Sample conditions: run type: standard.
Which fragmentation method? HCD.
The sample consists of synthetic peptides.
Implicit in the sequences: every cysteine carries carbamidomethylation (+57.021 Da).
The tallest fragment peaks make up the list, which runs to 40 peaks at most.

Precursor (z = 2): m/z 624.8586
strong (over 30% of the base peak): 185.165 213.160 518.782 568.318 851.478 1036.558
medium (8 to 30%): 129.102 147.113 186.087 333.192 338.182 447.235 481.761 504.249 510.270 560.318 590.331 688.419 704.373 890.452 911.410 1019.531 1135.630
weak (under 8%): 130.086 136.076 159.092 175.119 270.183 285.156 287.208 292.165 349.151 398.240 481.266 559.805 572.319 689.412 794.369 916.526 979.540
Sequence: IVGQYKLNWK (very strong)
Modified residues: none; Elemental formula: C60H93N15O14; Calculated monoisotopic mass: 1247.7026 Da; Precursor error: +0.0 ppm; Matched intensity: 86%; Bonds covered: 9 of 9; Measured neutral mass: 1247.703 Da
Peak identities: 129.102 is y(1)-H2O; 130.086 is y(1)-NH3; 136.076 is Y immonium; 147.113 is y(1); 159.092 is W immonium; 185.165 is a(2); 186.087 is internal GQ; 213.160 is b(2); 270.183 is b(3); 285.156 is internal VGQ; 292.165 is internal YK; 333.192 is y(2); 349.151 is internal GQY; 398.240 is b(4); 447.235 is y(3); 481.761 is y(7)-NH3++; 510.270 is y(8)-NH3++; 518.782 is y(8)++; 559.805 is y(9)-NH3++; 560.318 is y(4); 568.318 is y(9)++; 688.419 is y(5); 851.478 is y(6); 916.526 is b(8); 979.540 is y(7); 1019.531 is y(8)-NH3; 1036.558 is y(8); 1135.630 is y(9)